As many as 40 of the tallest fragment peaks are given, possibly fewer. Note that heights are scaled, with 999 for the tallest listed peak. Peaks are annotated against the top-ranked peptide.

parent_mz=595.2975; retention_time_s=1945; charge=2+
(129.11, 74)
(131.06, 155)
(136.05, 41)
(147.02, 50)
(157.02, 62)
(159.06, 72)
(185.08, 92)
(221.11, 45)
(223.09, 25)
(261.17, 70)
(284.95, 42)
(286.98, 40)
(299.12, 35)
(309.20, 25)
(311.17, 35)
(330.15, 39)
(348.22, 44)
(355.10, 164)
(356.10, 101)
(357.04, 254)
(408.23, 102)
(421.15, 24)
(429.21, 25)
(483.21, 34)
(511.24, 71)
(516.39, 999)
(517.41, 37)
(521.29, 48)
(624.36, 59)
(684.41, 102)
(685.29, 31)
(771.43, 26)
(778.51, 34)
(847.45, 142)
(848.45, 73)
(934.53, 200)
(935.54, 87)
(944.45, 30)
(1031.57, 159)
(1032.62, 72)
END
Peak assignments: 129.11 y1-H2O; 131.06 a2; 136.05 imm(Y); 147.02 y1; 159.06 b2; 261.17 y2; 408.23 y3; 516.39 y8^2; 521.29 y4; 684.41 y5; 685.29 y5 iso1; 847.45 y6; 848.45 y6 iso1; 934.53 y7; 935.54 y7 iso1; 1031.57 y8; 1032.62 y8 iso1
Likeliest peptide: SAPSYYIFNK (secure, 99%)
Elemental formula: C57H80N12O16
Calculated mass: 1188.5815 Da
Precursor error: -0.9 ppm
Intensity explained: 65%
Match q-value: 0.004
Organism: Ruminiclostridium cellulolyticum
Precursor neutral mass: 1188.580 Da

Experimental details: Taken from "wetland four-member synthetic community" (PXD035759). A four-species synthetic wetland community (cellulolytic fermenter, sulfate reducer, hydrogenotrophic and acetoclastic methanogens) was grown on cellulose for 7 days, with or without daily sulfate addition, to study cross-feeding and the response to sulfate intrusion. Sample details: organism: Ruminiclostridium cellulolyticum + Desulfovibrio vulgaris + Methanospirillum hungatei + Methanosaeta concilii; strain: H10 + Hildenborough + JF-1 + GP6; material: cells (quad-culture cell pellet); medium: modified VM medium with 10 g/L cellulose. The protease here was trypsin. For these measurements the instrument was LTQ Orbitrap Elite and fragmentation was done by HCD. Fragments were measured at unit resolution, so match them within 0.5 m/z.